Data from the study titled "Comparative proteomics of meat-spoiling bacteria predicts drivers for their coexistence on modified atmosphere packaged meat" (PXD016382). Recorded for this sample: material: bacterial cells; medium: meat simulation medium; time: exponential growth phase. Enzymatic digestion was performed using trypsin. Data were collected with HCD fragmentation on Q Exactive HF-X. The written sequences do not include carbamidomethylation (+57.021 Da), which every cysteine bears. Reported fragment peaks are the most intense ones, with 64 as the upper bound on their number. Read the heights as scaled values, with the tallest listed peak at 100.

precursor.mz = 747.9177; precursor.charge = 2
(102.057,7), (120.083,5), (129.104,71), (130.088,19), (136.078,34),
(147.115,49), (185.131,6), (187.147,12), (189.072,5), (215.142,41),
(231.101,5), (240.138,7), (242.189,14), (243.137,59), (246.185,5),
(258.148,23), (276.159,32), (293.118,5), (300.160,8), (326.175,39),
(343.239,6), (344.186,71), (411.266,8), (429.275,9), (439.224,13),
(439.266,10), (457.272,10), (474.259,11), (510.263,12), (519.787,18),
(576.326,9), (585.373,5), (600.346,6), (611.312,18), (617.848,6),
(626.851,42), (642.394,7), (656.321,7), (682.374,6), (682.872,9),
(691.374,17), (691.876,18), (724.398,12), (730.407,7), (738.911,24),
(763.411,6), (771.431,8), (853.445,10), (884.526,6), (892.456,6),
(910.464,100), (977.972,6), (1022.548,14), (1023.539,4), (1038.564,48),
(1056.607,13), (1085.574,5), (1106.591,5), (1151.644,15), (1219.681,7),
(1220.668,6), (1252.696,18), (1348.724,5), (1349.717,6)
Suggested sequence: IETLKGEITAYEK
Confidence: near certain, 99%
Modifications: none
Molecular formula: C67H111N15O23
Intensity explained: 89%
Cleavages seen: 12 of 12
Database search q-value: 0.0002
Protein match: Uncharacterized protein (CKN69_01225, A0A2R7ZYG1)
Species: Carnobacterium divergens
Peak assignments:
mz,ion
910.464,y8
129.104,y1-H2O
344.186,b3
243.137,b2
147.115,y1
1038.564,y9
626.851,y11²⁺
215.142,a2
326.175,b3-H2O
136.078,imm. Y
276.159,y2
738.911,prec-H2O²⁺
258.148,y2-H2O
130.088,y1-NH3
519.787,y9²⁺
1252.696,y11
611.312,y5
691.876,y12²⁺+i
691.374,y12²⁺
1151.644,y10
242.189,internal LK
439.224,y3
1056.607,b10
510.263,y4
724.398,y6
439.266,b4-H2O
853.445,y7
457.272,b4
429.275,a4
682.872,y12-H2O²⁺+i
576.326,y10²⁺
771.431,b7
300.160,internal GEI
102.057,imm. E
642.394,b6
1219.681,b11
682.374,y12-H2O²⁺
617.848,y11-H2O²⁺
1349.717,b12+i
343.239,internal TLK
884.526,b8
892.456,y8-H2O
1348.724,b12
585.373,b5
293.118,internal YE
231.101,internal ET